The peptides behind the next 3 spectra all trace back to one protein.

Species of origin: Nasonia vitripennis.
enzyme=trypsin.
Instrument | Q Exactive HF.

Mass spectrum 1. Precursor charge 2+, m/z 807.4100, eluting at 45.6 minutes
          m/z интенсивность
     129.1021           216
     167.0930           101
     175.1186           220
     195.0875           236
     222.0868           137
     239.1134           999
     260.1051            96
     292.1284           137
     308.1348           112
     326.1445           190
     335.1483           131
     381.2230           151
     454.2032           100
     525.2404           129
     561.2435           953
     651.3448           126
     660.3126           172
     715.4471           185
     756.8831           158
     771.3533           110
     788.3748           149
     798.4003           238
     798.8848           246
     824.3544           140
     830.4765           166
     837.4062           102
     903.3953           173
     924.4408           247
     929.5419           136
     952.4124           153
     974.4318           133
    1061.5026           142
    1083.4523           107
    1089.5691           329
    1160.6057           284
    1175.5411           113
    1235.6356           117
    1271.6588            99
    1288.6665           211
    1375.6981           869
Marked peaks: 175.1186 -> y1; 715.4471 -> y7; 830.4765 -> y8; 929.5419 -> y9; 1089.5691 -> y10; 1160.6057 -> y11; 1288.6665 -> y12; 1375.6981 -> y13; 756.8831 -> y14(2+); 239.1134 -> b2; 326.1445 -> b3; 454.2032 -> b4; 525.2404 -> b5; 308.1348 -> b3-18; 798.4003 -> precursor-18(2+); 798.8848 -> precursor-17(2+); 260.1051 -> internal C(cam)V
Peptide: THSQAC(cam)VDTIAAAIR [99%]
Probably co-isolated: GYAFNHSADFETVR, charge 2, m/z 807.37; its peaks: 292.1284 -> b3; 651.3448 -> y5; 837.4062 -> y7; 924.4408 -> y8; 1061.5026 -> y9; 1175.5411 -> y10

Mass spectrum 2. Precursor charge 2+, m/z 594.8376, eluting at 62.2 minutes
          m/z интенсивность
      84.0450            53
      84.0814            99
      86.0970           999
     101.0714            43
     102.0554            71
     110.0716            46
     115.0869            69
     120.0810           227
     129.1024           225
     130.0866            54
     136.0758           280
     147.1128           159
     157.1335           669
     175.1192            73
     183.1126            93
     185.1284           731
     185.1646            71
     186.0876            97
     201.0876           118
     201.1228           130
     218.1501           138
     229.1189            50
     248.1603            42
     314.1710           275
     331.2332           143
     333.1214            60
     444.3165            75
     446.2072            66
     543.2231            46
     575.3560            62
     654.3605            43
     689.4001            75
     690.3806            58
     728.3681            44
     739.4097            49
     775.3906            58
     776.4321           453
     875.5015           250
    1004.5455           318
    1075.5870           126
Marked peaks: 147.1128 -> y1; 218.1501 -> y2; 331.2332 -> y3; 444.3165 -> y4; 575.3560 -> y5; 689.4001 -> y6; 776.4321 -> y7; 875.5015 -> y8; 1004.5455 -> y9; 1075.5870 -> y10; 185.1284 -> b2; 314.1710 -> b3; 129.1024 -> y1-18; 130.0866 -> y1-17; 201.1228 -> y2-17; 157.1335 -> a2; 201.0876 -> internal AE; 229.1189 -> internal EV; 333.1214 -> internal SNM; 446.2072 -> internal SNML; 84.0450 -> imm E-18; 84.0814 -> imm K-17; 86.0970 -> imm L/I; 102.0554 -> imm E
Peptide: LAEVSNMLLAK [99%]

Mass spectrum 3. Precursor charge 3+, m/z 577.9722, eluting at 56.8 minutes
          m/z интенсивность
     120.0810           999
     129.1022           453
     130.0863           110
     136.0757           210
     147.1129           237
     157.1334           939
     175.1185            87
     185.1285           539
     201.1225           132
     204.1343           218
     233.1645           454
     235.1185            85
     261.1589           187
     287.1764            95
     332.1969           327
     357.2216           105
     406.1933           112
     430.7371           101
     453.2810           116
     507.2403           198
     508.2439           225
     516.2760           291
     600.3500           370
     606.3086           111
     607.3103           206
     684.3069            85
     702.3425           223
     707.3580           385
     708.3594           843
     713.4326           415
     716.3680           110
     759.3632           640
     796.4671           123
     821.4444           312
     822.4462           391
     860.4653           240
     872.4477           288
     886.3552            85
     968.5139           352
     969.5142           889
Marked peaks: 147.1129 -> y1; 204.1343 -> y2; 516.2760 -> y6; 702.3425 -> y8; 759.3632 -> y9; 872.4477 -> y10; 453.2810 -> b5; 600.3500 -> b6; 713.4326 -> b7; 357.2216 -> b7(2+); 860.4653 -> b8; 430.7371 -> b8(2+); 129.1022 -> y1-18; 130.0863 -> y1-17; 796.4671 -> b8-64; 120.0810 -> imm F
Peptide: KGGPIFLM(ox)IGGEGPASGK [99%]

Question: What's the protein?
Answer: Serine protease K12H4.7 (A0A7M7QNF4).

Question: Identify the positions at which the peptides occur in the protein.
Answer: KGGPIFLMIGGEGPASGK (78-95), THSQACVDTIAAAIR (218-232), LAEVSNMLLAK (315-325).

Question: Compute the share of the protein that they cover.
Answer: 44 out of 493 residues (9%).